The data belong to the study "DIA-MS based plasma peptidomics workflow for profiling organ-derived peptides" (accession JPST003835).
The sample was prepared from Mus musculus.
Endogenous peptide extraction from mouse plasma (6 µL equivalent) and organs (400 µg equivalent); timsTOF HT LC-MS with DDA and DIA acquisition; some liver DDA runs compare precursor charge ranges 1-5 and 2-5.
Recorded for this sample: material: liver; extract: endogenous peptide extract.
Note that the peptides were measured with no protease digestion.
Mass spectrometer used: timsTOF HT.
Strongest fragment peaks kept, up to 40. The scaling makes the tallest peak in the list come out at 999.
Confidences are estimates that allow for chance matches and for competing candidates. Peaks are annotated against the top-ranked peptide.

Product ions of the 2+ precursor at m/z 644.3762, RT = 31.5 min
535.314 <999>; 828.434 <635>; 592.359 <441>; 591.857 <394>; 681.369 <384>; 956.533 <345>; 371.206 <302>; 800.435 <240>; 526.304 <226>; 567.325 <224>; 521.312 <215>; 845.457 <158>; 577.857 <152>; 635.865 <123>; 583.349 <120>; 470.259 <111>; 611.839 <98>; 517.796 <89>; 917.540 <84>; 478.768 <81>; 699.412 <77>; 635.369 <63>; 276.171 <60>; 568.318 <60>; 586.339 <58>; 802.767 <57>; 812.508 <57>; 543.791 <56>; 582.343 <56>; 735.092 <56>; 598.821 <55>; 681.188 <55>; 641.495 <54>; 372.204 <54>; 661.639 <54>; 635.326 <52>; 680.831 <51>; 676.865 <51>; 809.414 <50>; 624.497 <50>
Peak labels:
ion	m/z
FK internal	276.17
b3	371.21
b8-NH3++	470.26
b8++	478.77
b9-H2O++	526.30
b9++	535.31
b5	567.33
b10-NH3++	583.35
PVNFK internal	586.34
b10++	591.86
b10++ isotope	592.36
prec-H2O++	635.37
prec-NH3++	635.87
b6	681.37
b7	828.43
y8	917.54
b8	956.53
Putative IDs:
  RVDPVNFKLLS, probability 99%
Elemental formula: C59H98N16O16
Calculated monoisotopic mass: 1286.7347 Da
Intensity explained: 71%
Cleavages seen: 7 of 10
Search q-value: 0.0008